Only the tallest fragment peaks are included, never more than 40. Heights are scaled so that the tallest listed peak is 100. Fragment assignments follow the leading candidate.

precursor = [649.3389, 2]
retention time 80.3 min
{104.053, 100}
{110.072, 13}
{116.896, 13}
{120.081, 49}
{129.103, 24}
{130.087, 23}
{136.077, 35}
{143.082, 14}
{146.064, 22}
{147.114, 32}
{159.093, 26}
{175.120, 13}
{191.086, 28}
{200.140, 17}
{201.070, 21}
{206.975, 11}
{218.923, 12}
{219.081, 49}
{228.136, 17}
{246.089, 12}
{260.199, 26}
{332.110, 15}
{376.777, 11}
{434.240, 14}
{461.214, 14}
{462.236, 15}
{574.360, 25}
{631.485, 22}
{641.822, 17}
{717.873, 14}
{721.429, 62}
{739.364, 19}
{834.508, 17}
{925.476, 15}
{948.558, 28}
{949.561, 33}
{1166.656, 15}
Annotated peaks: 147.114 is y1 +K | 260.199 is y2 +L | 574.360 is y5 +SNI | 721.429 is y6 +F | 834.508 is y7 +L | 948.558 is y8 +N | 219.081 is b2 +MS | 129.103 is y1-H2O | 130.087 is y1-NH3 | 201.070 is b2-H2O | 332.110 is b3-H2O | 191.086 is a2 | 200.140 is internal NL-CO | 228.136 is internal NL | 462.236 is internal NLFS | 104.053 is immonium M | 120.081 is immonium F | 949.561 is y8 M+1
Peptide call: MSMNLFSNILK (almost certain)
Modifications: none; Formula: C57H96N14O16S2; Precursor mass error: +4.8 ppm; Intensity explained: 65%; Bonds covered: 7 of 10; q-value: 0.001; Organism: Saccharomyces cerevisiae

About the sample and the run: The sample was sourced from Saccharomyces cerevisiae. Sample details: material: mitochondria; genotype: wild type; method: Orbitrap Exploris 480, DDA positive mode. Enzyme used for proteolysis: trypsin. Dissociation method: HCD.